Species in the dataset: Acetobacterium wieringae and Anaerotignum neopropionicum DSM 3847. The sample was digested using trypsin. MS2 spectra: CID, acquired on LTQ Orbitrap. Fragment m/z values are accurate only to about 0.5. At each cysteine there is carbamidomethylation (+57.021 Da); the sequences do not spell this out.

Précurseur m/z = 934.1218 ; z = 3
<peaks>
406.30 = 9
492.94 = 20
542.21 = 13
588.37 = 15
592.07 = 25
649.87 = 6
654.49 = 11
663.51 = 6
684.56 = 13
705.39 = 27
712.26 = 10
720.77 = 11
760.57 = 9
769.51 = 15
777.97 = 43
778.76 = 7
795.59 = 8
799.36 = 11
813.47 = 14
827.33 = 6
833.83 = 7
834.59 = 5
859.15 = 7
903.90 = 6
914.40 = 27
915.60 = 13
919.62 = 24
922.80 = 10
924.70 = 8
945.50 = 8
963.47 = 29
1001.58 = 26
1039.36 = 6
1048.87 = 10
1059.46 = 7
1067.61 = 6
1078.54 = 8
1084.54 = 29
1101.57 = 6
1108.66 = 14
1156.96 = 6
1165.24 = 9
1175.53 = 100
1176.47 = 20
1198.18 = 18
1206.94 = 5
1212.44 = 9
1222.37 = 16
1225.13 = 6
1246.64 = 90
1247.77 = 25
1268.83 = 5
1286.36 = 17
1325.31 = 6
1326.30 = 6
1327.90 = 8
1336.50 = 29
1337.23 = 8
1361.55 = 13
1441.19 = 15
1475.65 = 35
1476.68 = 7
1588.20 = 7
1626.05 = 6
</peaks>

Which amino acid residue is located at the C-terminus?
Arginine, symbol R.

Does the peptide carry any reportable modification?
Modifications to report: none.

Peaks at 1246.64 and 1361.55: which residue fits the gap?
The step is 114.91; aspartate (D) has residue mass 115.03 and matches it.

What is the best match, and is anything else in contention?
KTGANLVDDGLKINDAPDEEGLEACR (confidence 99%)

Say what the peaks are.
406.30: y3, 588.37: y10++, 654.49: b13-H2O++, 663.51: b13++, 684.56: b7, 705.39: y6, 720.77: b14++, 777.97: b15++, 799.36: b8 or b23+++, 813.47: b16++, 859.15: y15++, 914.40: b9, 919.62: b18++, 945.50: y8-H2O, 963.47: y8, 1001.58: y18++, 1048.87: b20++, 1067.61: b11-NH3, 1078.54: y9, 1084.54: b11, 1108.66: y20++, 1165.24: y21++, 1175.53: y10, 1176.47: y10 isotope, 1198.18: b23++, 1222.37: y22++, 1246.64: y11, 1247.77: y11 isotope, 1286.36: y24++, 1327.90: y25-H2O++, 1336.50: y25++, 1361.55: y12, 1475.65: y13, 1476.68: y13 isotope, 1626.05: b16

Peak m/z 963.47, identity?
The peak at m/z 963.47 is assigned to y8, which represents the last 8 residues (EEGLEACR), charge 1+.

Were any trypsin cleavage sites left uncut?
Missed cleavages: 2; C-terminal to K1 and K12.

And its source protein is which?
Flavodoxin (FXB42_15420, A0A5D0WIV0, Acetobacterium wieringae), residues 109 to 134.

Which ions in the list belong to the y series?
y3, y6, y8, y9, y10, y11, y12, y13, y15, y18, y20, y21, y22, y24 and y25.